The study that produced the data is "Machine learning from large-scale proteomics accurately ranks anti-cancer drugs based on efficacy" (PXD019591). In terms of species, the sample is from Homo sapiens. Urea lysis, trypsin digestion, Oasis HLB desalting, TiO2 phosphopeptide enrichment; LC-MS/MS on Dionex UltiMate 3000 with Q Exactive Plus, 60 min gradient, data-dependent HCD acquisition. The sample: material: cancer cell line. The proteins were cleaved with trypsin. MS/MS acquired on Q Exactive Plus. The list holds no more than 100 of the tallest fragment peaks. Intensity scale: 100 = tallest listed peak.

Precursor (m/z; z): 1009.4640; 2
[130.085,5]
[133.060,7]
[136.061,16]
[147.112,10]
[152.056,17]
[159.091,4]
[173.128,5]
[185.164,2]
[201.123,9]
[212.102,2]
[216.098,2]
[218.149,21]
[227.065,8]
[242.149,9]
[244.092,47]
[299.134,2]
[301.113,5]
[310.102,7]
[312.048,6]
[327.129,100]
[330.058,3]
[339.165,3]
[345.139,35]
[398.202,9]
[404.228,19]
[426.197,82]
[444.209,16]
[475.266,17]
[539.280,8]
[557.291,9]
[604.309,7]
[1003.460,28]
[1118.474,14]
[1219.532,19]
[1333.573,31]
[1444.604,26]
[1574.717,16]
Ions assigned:
* 130.09 = y1-NH3
* 147.11 = y1
* 159.09 = immonium W
* 201.12 = y2-NH3
* 216.10 = a2
* 218.15 = y2
* 227.07 = b2-NH3
* 242.15 = internal IQ
* 244.09 = b2
* 327.13 = b3-H2O
* 345.14 = b3
* 404.23 = y3
* 426.20 = b4-H2O
* 444.21 = b4
* 475.27 = y4
* 539.28 = b5-H2O
* 557.29 = b5
* 604.31 = y5
* 1003.46 = y9
* 1118.47 = y10
* 1219.53 = y11
* 1333.57 = y12
* 1444.60 = y13-NH3
* 1574.72 = y14
Proposed sequence: DQTVIQNTDGNNNEAWAK
Assignment confidence: 99%
Could also be: none
Modified residues: none
Theoretical neutral mass: 2016.9137 Da
Error: -0.1 ppm
Matched intensity: 87%
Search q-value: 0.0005